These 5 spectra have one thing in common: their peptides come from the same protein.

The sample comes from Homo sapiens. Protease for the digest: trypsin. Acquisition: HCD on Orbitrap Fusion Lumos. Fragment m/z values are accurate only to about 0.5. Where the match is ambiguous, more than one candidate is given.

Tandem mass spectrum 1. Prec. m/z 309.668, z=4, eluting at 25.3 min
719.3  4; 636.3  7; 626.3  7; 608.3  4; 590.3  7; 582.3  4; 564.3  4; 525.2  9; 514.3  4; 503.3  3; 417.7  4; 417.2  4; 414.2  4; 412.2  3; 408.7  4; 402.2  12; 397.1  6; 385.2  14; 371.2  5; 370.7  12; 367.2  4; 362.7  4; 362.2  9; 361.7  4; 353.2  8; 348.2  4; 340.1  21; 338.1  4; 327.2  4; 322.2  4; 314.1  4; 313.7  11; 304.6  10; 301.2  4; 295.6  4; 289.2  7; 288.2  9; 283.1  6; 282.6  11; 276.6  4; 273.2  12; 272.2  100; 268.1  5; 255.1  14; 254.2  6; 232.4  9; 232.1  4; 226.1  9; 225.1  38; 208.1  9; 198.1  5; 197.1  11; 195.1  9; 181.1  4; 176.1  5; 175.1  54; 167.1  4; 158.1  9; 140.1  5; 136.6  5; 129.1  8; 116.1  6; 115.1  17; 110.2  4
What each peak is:
272.2 → y2
175.1 → y1
225.1 → b2
340.1 → b3
255.1 → y2-NH3
385.2 → y3
197.1 → a2
313.7 → b6++
304.6 → b6-H2O++
362.2 → b7++
158.1 → y1-NH3
525.2 → b5
626.3 → b6
397.1 → b4
110.2 → imm(H)
608.3 → b6-H2O
Sequences that fit:
* SHDGKTPQLPR (99%)

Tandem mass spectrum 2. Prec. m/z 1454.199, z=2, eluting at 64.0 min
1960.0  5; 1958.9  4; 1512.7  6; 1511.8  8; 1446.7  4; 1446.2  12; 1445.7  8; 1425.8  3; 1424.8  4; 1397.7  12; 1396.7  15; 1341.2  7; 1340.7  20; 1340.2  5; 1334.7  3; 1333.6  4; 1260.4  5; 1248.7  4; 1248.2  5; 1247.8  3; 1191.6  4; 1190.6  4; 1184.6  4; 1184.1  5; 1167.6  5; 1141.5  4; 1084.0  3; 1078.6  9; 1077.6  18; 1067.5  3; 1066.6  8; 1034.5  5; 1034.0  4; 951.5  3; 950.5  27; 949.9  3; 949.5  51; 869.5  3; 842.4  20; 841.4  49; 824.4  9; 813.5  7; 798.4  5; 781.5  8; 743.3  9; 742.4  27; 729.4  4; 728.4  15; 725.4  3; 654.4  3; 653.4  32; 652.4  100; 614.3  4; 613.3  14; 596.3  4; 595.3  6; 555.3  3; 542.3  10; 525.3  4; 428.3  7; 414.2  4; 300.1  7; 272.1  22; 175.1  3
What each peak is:
652.4 → y6
949.5 → y9
841.4 → b8
653.4 → y6 isotope
742.4 → b7
272.1 → a3 or y2
842.4 → b8 isotope
1077.6 → y10
1396.7 → b15
613.3 → b6
1397.7 → b15 isotope
542.3 → b5
1078.6 → y10 isotope
824.4 → b8-NH3
743.3 → b7 isotope
1511.8 → y14
1066.6 → b11
781.5 → y7
300.1 → b3
813.5 → a8
1512.7 → y14 isotope
595.3 → b6-H2O
1340.2 → y27++
1960.0 → b20 isotope
1167.6 → b12
525.3 → b5-NH3
614.3 → b6 isotope
1424.8 → y13
414.2 → b4
1958.9 → b20
1190.6 → y11
1034.0 → y21++
1425.8 → y13 isotope
1247.8 → y25++
1067.5 → b11 isotope
555.3 → y5
175.1 → y1
725.4 → b7-NH3
Sequences that fit:
* (+42.01)-ADANKAEVPGATGGDSPHLQPAEPPGEPR (99%)

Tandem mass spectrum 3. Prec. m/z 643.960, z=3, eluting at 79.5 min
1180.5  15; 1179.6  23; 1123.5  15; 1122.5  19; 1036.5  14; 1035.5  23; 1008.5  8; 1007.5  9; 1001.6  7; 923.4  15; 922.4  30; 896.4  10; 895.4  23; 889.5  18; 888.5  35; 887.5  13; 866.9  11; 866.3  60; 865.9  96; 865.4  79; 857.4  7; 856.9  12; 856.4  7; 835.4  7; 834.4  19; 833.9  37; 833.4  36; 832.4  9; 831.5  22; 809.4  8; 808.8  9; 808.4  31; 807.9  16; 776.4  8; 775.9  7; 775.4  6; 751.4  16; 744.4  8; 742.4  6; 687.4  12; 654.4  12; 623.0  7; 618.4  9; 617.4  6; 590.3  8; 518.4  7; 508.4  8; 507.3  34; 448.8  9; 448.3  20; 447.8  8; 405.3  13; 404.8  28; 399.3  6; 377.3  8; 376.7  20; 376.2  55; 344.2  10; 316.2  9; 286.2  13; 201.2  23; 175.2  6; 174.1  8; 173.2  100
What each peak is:
173.2 → a2
865.9 → y16++
376.2 → y7++
507.3 → y5
808.4 → y8
922.4 → b8
404.8 → y8++
895.4 → y9
1179.6 → b11
201.2 → b2
1035.5 → b9
448.3 → y9++
1122.5 → b10
751.4 → y7
807.9 → y15++
923.4 → b8 isotope
1123.5 → b10 isotope
1180.5 → b11 isotope
1036.5 → b9 isotope
654.4 → y6
896.4 → y9 isotope
316.2 → b3
590.3 → b11++
508.4 → y5 isotope
856.4 → y16-H2O++
518.4 → b9++
775.4 → b7
742.4 → y14++
Sequences that fit:
* SIDMDRGFLSGPM(+15.99)GSGMR (90%)
* SIDMDRGFLSGPMGSGM(+15.99)R (10%)

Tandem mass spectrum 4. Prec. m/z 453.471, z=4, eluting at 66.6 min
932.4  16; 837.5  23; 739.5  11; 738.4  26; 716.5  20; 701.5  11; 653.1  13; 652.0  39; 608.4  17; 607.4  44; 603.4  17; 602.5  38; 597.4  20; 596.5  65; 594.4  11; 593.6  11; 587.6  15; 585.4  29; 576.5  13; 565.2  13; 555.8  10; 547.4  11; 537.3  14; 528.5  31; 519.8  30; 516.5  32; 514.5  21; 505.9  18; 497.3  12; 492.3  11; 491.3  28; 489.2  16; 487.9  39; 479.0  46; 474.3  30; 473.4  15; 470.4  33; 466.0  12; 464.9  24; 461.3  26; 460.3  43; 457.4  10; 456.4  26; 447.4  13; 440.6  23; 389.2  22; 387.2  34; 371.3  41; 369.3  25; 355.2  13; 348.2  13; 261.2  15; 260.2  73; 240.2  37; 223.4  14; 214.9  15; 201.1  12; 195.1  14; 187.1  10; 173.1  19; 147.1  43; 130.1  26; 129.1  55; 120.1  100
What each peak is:
120.1 → imm(F)
260.2 → y2
596.5 → y10++
129.1 → y1-H2O
479.0 → b8-H2O++ or y8-H2O++
607.4 → y5
460.3 → y4
147.1 → y1
371.3 → y3-H2O
487.9 → y8++ or b8++
240.2 → b2-H2O
387.2 → b3-H2O
516.5 → y9++
528.5 → b9-H2O++
738.4 → y6
837.5 → y7
389.2 → y3
608.4 → y5 isotope
537.3 → b9++
739.5 → y6 isotope
Sequences that fit:
* EKFSQC(+57.02)GHVMFAEIK (98%)

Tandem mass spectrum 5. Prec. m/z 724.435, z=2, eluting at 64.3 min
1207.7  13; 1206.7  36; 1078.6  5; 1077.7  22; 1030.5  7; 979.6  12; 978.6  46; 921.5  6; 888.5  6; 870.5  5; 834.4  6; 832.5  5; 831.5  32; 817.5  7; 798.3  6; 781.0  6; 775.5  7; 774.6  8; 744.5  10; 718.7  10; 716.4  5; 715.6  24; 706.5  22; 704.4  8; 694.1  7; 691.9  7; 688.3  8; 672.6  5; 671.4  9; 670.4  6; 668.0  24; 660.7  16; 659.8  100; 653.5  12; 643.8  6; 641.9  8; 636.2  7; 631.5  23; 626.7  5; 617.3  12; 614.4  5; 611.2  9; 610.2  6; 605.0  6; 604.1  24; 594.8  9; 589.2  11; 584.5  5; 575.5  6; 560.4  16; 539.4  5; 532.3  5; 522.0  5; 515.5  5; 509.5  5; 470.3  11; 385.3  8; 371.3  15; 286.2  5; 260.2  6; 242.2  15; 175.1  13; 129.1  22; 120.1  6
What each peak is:
978.6 → y9
1206.7 → y11
831.5 → y8
604.1 → y11++
668.0 → y12++
715.6 → precursor-H2O++
631.5 → y6
1077.7 → y10
560.4 → y5
242.2 → b2
371.3 → b3
1207.7 → y11 isotope
175.1 → y1
617.3 → b5
979.6 → y9 isotope
470.3 → b4
744.5 → y7
385.3 → y3-NH3
704.4 → b6
817.5 → b7
888.5 → b8
120.1 → imm(F)
286.2 → y2-NH3
539.4 → y10++
832.5 → y8 isotope
1078.6 → y10 isotope
614.4 → y6-NH3
870.5 → b8-H2O
Sequences that fit:
* LKEVFSIAGTVKR (99%)

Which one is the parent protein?
Myelin expression factor 2 (MYEF2, Q9P2K5).

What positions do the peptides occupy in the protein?
ADANKAEVPGATGGDSPHLQPAEPPGEPR (2-30), LKEVFSIAGTVKR (249-261), SHDGKTPQLPR (319-329), SIDMDRGFLSGPMGSGMR (498-515), EKFSQCGHVMFAEIK (541-555).

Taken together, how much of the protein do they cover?
Sequence coverage: 86/600 residues, 14%.